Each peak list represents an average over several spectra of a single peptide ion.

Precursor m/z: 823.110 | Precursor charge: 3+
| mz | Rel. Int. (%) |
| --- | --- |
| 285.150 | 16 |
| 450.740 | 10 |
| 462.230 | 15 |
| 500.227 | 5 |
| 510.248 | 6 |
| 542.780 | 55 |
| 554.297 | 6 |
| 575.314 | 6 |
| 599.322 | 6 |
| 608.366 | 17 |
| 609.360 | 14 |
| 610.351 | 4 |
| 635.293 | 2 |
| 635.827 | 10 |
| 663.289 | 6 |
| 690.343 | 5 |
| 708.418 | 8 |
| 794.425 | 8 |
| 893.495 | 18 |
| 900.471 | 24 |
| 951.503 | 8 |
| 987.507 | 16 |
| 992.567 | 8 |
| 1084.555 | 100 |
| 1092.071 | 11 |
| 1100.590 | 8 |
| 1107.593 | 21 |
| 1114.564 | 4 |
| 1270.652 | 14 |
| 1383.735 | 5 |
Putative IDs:
1. GVQPLLDAVVDYLPSPLDLPSMK (99%)
Elemental formula: C113H183N25O34S
Calculated mass: 2466.3080 Da
Bonds covered: 13 of 22
Ion assignments:
- y4, 462.23
- y5, 575.31
- y6, 690.34
- y8, 900.47
- y8²⁺, 450.74
- y9, 987.51
- y10, 1084.56
- y10²⁺, 542.78
- y11²⁺, 599.32
- y20²⁺, 1092.07
- b3, 285.15
- b6, 608.37
- b8, 794.43
- b9, 893.50
- b10, 992.57
- b11, 1107.59
- b12, 1270.65
- b13, 1383.74
- int(PSPLD), 510.25
- int(PLLDAV), 609.36

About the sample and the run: This sample is of Zea mays origin. Fragmentation | CID.